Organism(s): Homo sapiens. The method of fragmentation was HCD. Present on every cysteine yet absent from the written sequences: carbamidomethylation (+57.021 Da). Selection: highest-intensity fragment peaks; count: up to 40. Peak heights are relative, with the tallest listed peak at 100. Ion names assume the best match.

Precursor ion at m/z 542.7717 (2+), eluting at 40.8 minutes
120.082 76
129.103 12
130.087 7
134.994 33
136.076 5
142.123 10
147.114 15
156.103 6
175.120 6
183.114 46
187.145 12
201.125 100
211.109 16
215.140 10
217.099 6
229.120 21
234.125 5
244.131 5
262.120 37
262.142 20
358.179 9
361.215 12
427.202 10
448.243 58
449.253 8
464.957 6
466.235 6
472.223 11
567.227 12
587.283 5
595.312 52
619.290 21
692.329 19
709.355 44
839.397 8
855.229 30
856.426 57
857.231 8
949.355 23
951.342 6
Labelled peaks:
m/z 147.114: y1
m/z 262.142: y2
m/z 361.215: y3
m/z 448.243: y4
m/z 595.312: y5
m/z 709.355: y6
m/z 856.426: y7
m/z 229.120: b2
m/z 129.103: y1-H2O
m/z 130.087: y1-NH3
m/z 244.131: y2-H2O
m/z 692.329: y6-NH3
m/z 839.397: y7-NH3
m/z 211.109: b2-H2O
m/z 358.179: b3-H2O
m/z 472.223: b4-H2O
m/z 619.290: b5-H2O
m/z 201.125: a2
m/z 234.125: internal FN-CO
m/z 262.120: internal FN
m/z 120.082: Imm-F
Peptide candidates:
#1 EVFNFSVDK, 0.99
Modifications: none
Elemental formula: C50H73N11O16
Monoisotopic mass: 1083.5237 Da
Mass error: +4.8 ppm
Intensity explained: 71%
Bond coverage: 7 of 8
Source protein: Protein Aster-B (GRAMD1B, Q3KR37)
Residues: 379-387
Species: Homo sapiens
Measured neutral mass: 1083.529 Da
Order not fixed by the main ion series: E1-V2